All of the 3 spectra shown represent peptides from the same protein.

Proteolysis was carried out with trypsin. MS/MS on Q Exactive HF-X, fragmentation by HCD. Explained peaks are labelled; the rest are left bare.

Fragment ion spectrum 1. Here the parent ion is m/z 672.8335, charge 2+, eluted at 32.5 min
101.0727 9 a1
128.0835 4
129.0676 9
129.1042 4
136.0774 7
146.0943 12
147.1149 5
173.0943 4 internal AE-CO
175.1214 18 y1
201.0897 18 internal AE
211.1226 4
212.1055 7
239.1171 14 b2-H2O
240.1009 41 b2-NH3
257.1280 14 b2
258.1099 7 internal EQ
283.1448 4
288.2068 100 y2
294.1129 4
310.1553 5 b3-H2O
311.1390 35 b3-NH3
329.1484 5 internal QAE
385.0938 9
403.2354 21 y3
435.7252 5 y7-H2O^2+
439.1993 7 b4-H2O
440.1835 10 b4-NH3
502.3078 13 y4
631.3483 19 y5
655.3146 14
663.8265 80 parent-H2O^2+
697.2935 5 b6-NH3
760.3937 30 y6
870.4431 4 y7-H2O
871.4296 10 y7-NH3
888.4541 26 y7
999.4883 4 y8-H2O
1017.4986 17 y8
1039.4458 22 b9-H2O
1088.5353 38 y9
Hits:
1. QQAEQEEVDIR (confidence 0.99)

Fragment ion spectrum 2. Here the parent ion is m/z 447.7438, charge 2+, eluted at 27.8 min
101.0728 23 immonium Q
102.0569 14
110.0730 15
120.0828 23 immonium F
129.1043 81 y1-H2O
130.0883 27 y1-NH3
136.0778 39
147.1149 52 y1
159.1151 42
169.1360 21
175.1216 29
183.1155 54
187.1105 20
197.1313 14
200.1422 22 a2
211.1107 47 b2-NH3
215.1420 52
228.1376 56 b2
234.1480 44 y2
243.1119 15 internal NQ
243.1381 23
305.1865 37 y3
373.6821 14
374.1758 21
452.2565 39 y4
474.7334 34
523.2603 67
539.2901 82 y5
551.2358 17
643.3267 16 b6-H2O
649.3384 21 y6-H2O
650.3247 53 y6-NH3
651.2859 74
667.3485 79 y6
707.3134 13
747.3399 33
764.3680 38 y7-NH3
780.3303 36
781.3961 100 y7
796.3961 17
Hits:
1. LNQSFASK (confidence 0.99)

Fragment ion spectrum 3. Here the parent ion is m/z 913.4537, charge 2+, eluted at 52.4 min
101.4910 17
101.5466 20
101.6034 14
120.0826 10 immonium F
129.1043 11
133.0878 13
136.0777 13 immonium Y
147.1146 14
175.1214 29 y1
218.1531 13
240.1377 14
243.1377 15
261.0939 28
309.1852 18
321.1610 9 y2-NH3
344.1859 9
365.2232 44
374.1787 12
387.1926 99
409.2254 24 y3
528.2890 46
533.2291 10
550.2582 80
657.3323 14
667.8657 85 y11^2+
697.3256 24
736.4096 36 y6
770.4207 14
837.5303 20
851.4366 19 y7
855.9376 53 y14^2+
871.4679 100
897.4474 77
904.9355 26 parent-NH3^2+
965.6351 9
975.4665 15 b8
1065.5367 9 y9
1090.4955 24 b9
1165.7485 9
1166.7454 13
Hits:
1. DFNDLRVDDVVEAYR (confidence 0.99)

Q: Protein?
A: Translation initiation factor IF-2 (infB, A0A5F0MBC6, Carnobacterium divergens).

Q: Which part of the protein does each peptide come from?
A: LNQSFASK (46-53), QQAEQEEVDIR (672-682), DFNDLRVDDVVEAYR (783-797).

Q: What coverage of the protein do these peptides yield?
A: They account for 34 of the protein's 804 residues (4%).